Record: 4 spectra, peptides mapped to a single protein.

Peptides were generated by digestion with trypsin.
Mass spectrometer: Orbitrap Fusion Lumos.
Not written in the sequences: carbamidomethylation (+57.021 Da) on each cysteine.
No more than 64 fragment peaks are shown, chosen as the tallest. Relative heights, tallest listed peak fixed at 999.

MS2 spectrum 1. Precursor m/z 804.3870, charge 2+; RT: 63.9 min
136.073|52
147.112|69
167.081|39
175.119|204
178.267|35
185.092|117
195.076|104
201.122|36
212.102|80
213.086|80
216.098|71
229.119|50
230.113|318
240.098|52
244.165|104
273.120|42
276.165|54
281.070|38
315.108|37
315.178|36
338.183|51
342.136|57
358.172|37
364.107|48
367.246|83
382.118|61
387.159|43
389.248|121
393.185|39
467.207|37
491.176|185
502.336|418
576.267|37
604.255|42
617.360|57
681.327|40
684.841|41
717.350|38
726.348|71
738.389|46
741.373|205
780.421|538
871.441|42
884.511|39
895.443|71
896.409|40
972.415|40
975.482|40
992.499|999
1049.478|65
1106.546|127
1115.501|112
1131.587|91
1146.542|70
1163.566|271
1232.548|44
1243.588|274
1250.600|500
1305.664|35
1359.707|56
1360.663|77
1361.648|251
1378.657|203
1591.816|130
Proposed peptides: {"TQQSGNPDYDILTR": "99%"}
Fragment ions: 992.50 (y_8) | 780.42 (y_6) | 1250.60 (y_11) | 502.34 (y_4) | 230.11 (b_2) | 1163.57 (y_10) | 175.12 (y_1) | 1378.66 (y_12) | 491.18 (internal PDYD) | 1106.55 (y_9) | 389.25 (y_3) | 212.10 (b_2-H2O) | 213.09 (b_2-NH3) | 895.44 (y_7) | 216.10 (internal QS) | 1146.54 (y_10-NH3) | 617.36 (y_5) | 276.17 (y_2) | 136.07 (Imm-Y) | 229.12 (internal DI) | 387.16 (internal QSGN) | 604.26 (internal PDYDI) | 273.12 (internal QSG) | 975.48 (y_8-NH3) | 358.17 (b_3) | 201.12 (internal DI-CO)

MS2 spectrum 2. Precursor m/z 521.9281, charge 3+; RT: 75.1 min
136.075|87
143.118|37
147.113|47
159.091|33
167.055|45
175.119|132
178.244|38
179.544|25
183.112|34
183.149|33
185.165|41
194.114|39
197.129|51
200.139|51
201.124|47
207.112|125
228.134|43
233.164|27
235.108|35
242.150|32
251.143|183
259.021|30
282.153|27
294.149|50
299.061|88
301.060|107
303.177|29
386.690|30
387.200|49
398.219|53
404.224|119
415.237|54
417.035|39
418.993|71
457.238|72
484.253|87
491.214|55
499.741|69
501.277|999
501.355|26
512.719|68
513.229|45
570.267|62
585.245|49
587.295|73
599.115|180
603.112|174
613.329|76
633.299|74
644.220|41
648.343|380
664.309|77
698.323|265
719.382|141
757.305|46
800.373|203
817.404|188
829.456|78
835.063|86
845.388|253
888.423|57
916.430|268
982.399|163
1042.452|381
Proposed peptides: {"FLHGDQFAFPTQR": "99%"}
Fragment ions: 501.28 (y_4) | 648.34 (y_5) | 916.43 (b_8) | 698.32 (b_6) | 845.39 (b_7) | 251.14 (y_4++) | 719.38 (y_6) | 175.12 (y_1) | 404.22 (y_3) | 484.25 (y_4-NH3) | 570.27 (b_5) | 398.22 (b_3) | 387.20 (y_3-NH3) | 303.18 (y_2) | 233.16 (a_2)

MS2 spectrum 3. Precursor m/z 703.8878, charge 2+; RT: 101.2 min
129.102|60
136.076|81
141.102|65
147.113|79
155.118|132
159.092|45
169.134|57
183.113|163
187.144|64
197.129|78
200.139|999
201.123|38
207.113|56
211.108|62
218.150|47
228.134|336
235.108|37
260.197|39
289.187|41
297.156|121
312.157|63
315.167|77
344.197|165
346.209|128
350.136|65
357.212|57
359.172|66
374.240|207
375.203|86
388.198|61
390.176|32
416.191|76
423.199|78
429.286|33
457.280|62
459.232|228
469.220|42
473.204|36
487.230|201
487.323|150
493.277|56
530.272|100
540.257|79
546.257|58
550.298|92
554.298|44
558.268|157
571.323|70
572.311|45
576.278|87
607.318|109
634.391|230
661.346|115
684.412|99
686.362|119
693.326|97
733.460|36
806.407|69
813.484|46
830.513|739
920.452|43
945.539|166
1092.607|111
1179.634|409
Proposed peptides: {"NISFDPVFINLK": "99%"}
Fragment ions: 200.14 (a_2) | 830.51 (y_7) | 1179.63 (y_10) | 228.13 (b_2) | 634.39 (y_5) | 374.24 (y_3) | 945.54 (y_8) | 344.20 (internal PVF) | 183.11 (internal IS-H2O) | 487.32 (y_4) | 297.16 (b_3-H2O) | 1092.61 (y_9) | 684.41 (internal PVFINL) | 375.20 (internal FIN) | 147.11 (y_1) | 197.13 (internal PV) | 315.17 (b_3) | 571.32 (internal PVFIN) | 350.14 (internal SFD) | 312.16 (internal DPV) | 457.28 (internal PVFI) | 211.11 (b_2-NH3) | 129.10 (y_1-H2O) | 169.13 (internal PV-CO) | 357.21 (y_3-NH3) | 207.11 (internal SF-CO) | 813.48 (y_7-NH3) | 920.45 (b_8) | 260.20 (y_2) | 201.12 (internal IS) | 235.11 (internal SF) | 733.46 (y_6)

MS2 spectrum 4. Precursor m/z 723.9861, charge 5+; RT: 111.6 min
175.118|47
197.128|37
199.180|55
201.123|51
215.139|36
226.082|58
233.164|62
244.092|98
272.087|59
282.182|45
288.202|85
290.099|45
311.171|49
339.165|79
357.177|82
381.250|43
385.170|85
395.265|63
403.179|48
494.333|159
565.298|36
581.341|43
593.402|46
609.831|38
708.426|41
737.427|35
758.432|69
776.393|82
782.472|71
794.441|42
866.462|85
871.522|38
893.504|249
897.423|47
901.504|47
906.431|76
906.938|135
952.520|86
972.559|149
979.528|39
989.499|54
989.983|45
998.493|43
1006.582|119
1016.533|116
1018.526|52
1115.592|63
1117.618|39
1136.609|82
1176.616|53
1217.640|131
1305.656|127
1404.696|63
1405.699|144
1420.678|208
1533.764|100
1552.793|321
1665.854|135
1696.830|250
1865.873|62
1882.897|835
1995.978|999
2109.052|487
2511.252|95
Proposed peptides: {"VPALLVDGQIVSDSLIIADYLDESHSQRPLHSK": "99%"}
Fragment ions: 1995.98 (y_17) | 1882.90 (y_16) | 2109.05 (y_18) | 1552.79 (y_28-H2O++) | 1696.83 (y_14) | 893.50 (b_9) | 1420.68 (y_12) | 494.33 (b_5) | 906.94 (y_15++ iso1) | 1665.85 (y_30-H2O++) | 1305.66 (y_11) | 1006.58 (b_10) | 1533.76 (y_13) | 2511.25 (y_22) | 952.52 (y_8) | 906.43 (y_15++) | 395.27 (internal PALL) | 1865.87 (y_16-NH3) | 272.09 (internal SDS-H2O) | 989.50 (y_17-H2O++) | 1176.62 (y_10) | 201.12 (internal SL) | 403.18 (internal SDSL) | 897.42 (y_15-H2O++) | 593.40 (b_6) | 282.18 (internal PAL) | 290.10 (internal SDS) | 989.98 (y_17-NH3++) | 998.49 (y_17++) | 381.25 (b_4) | 581.34 (y_5) | 708.43 (b_7) | 197.13 (b_2) | 737.43 (y_6)

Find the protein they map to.
Glutathione transferase (g.38216, A0A1B6FDS3, Cuerna arida).

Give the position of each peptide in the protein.
NISFDPVFINLK (86-97), VPALLVDGQIVSDSLIIADYLDESHSQRPLHSK (112-144), FLHGDQFAFPTQR (226-238), TQQSGNPDYDILTR (271-284).

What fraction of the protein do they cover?
Residue count: 72 covered of 285 total (25%).